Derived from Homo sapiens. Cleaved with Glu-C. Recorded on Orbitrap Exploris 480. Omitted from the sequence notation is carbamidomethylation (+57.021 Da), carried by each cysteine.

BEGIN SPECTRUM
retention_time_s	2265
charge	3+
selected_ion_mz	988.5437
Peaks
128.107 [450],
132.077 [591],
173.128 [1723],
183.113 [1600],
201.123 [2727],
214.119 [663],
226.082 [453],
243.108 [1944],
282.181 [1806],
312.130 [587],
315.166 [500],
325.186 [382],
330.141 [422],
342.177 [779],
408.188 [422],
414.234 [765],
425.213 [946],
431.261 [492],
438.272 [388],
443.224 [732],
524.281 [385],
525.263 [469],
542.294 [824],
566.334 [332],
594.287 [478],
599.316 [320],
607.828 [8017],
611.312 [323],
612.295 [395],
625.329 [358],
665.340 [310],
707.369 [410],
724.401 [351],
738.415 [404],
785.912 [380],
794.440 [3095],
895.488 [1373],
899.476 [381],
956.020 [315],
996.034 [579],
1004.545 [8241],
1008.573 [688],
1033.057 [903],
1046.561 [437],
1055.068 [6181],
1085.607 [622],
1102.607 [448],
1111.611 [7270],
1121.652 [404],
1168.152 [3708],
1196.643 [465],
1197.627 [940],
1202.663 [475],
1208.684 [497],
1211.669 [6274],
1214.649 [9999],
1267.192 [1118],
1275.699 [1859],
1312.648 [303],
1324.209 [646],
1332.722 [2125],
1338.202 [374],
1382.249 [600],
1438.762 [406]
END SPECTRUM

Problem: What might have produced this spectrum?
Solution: VTVNQSLLTPLNLQIDPSIQRVRTEE
Conf.: very strong, 99%
Alternative assignments: nothing close

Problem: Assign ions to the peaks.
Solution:
- 173.128: a2
- 183.113: b2-H2O
- 201.123: b2
- 214.119: internal VN
- 243.108: internal NQ
- 282.181: b3-H2O
- 312.130: internal NQS-H2O
- 315.166: internal TVN
- 325.186: internal PLN
- 330.141: internal NQS
- 342.177: internal VNQ
- 414.234: b4
- 438.272: internal PLNL
- 443.224: internal TVNQ
- 524.281: b5-H2O
- 525.263: b5-NH3
- 542.294: b5
- 599.316: y10-NH3++
- 607.828: y10++
- 611.312: b6-H2O
- 612.295: b6-NH3
- 665.340: y11++
- 724.401: b7-H2O
- 785.912: y13++
- 899.476: y15++
- 956.020: y16++
- 996.034: y17-NH3++
- 1004.545: y17++
- 1046.561: y18-NH3++
- 1055.068: y18++
- 1102.607: y19-H2O++
- 1111.611: y19++
- 1168.152: y20++
- 1196.643: y10-H2O
- 1197.627: y10-NH3
- 1202.663: y21-H2O++
- 1211.669: y21++
- 1214.649: y10
- 1267.192: y22-NH3++
- 1275.699: y22++
- 1312.648: y11-NH3
- 1324.209: y23-NH3++
- 1332.722: y23++
- 1382.249: y24++

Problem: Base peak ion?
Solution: What appears at m/z 1214.649 is y10, namely the last 10 residues (PSIQRVRTEE), charge 1+.

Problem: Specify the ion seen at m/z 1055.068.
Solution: m/z 1055.068 is y18++: the last 18 residues (TPLNLQIDPSIQRVRTEE), charge 2+.